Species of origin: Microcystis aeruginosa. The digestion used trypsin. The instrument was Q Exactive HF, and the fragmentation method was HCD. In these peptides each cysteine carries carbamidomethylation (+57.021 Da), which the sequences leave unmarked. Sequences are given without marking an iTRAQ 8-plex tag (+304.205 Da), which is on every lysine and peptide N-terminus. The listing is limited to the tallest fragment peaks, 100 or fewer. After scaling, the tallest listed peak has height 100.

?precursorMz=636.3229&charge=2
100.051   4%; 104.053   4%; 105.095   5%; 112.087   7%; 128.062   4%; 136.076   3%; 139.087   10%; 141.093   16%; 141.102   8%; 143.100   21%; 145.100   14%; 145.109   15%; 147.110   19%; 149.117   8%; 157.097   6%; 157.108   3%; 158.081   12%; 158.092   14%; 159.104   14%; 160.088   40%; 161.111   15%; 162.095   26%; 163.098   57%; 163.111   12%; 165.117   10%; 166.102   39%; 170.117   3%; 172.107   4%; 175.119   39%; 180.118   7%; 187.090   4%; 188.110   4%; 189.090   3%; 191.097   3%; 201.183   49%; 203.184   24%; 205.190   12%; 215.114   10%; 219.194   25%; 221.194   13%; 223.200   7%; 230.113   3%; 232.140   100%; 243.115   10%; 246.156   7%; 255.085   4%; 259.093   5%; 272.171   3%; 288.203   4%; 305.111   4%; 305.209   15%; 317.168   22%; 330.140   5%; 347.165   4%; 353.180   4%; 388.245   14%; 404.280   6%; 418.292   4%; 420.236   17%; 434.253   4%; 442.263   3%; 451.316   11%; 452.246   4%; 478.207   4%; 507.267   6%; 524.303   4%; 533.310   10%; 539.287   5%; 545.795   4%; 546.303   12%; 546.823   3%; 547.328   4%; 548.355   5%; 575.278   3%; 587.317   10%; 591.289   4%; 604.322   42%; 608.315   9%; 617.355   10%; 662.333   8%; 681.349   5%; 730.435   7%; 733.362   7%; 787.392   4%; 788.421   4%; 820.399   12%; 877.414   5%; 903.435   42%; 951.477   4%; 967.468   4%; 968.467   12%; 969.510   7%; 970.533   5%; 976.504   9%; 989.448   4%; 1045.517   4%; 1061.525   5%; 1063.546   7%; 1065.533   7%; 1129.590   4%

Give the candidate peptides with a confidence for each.
#1 M[+15.9949]SAALMDGR (firm, 99%)

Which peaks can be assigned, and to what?
104.05: imm M
112.09: imm R-NH3
157.11: y1-H2O
158.09: y1-NH3
175.12: y1
215.11: y2-NH3
232.14: y2
305.21: cleaved tag
330.14: y3-NH3
347.17: y3
452.25: b1
478.21: y4
539.29: b2
591.29: y5
604.32: parent-CH4SO 2+
617.36: b4-CH4SO
662.33: y6
681.35: b4
730.44: b5-CH4SO
733.36: y7
820.40: y8
976.50: b7-CH4SO